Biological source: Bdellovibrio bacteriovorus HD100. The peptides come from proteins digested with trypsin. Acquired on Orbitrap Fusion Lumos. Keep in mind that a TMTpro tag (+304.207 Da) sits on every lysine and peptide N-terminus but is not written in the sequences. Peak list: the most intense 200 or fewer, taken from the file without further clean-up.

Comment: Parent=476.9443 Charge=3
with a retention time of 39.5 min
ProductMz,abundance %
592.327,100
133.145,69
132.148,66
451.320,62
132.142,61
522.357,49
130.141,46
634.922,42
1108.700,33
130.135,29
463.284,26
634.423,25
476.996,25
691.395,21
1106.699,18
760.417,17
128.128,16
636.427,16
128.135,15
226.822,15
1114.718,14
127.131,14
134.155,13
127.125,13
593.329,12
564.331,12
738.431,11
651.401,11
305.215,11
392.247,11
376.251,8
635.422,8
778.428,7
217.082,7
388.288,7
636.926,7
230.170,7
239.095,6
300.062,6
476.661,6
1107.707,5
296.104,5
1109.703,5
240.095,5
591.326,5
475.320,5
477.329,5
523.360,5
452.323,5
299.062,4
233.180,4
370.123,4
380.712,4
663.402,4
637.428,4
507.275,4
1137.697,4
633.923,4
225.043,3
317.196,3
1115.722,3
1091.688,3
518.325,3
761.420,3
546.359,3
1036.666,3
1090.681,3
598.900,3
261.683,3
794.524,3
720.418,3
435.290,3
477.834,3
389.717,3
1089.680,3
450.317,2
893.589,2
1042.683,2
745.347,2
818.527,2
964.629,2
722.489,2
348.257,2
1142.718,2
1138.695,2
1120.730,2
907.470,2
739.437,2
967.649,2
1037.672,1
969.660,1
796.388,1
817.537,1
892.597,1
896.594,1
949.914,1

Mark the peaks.
451.320 y(1), 522.357 y(2), 261.683 y(2) 2+, 651.401 y(3), 738.431 y(4), 392.247 b(1), 463.284 b(2), 592.327 b(3), 691.395 b(4), 778.428 b(5), 907.470 b(6), 317.196 y(3)-H2O 2+, 720.418 y(4)-H2O, 760.417 b(5)-H2O, 435.290 a(2), 564.331 a(3), 663.402 a(4), 217.082 int. SE, 305.215 intact tag, 127.125 reporter, 127.131 reporter, 128.128 reporter, 128.135 reporter, 130.135 reporter, 130.141 reporter, 132.142 reporter, 132.148 reporter, 133.145 reporter, 134.155 reporter, 452.323 y(1) iso1, 523.360 y(2) iso1, 593.329 b(3) iso1, 739.437 y(4) iso1, 761.420 b(5)-H2O iso1

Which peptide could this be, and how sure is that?
1. SAEVSEAK 99%

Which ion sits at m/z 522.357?
m/z 522.357 represents y(2), namely the last 2 residues (AK), charge 1+.